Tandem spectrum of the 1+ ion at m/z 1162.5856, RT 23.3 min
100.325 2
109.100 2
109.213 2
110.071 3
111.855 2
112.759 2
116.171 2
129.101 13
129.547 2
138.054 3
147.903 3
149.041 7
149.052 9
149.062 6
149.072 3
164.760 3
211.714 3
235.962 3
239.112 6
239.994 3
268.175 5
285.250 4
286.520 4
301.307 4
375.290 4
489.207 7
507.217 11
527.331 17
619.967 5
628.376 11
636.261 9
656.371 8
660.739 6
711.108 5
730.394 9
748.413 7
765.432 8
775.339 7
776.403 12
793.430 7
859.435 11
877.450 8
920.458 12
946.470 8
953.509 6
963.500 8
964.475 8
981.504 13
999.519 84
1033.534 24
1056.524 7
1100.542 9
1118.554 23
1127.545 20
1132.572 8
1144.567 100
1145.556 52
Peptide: ELKREHTSY, almost certain, 99%
Modified residues: none
Elemental formula: C50H79N15O17
Monoisotopic mass: 1161.5778 Da
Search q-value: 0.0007
Protein match: Structural maintenance of chromosomes protein 2 (SMC2, O95347)
Location: 828-836
Precursor neutral mass: 1161.578 Da
What each peak is:
507.217,y4
636.261,y5 +E
920.458,y7 +KR
1033.534,y8 +L
527.331,b4
656.371,b5 +E
793.430,b6 +H
981.504,b8 +TS
489.207,y4-H2O
775.339,y6-NH3
776.403,b6-NH3
877.450,b7-NH3
963.500,b8-H2O
964.475,b8-NH3
628.376,a5
765.432,a6
953.509,a8
1144.567,parent-H2O
1145.556,parent-NH3
239.112,HT internal
110.071,imm. H

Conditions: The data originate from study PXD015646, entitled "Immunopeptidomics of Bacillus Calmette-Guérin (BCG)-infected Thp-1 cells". The peptides under study were measured in the absence of a protease digestion step. Mass spectrometer: Orbitrap Fusion Lumos.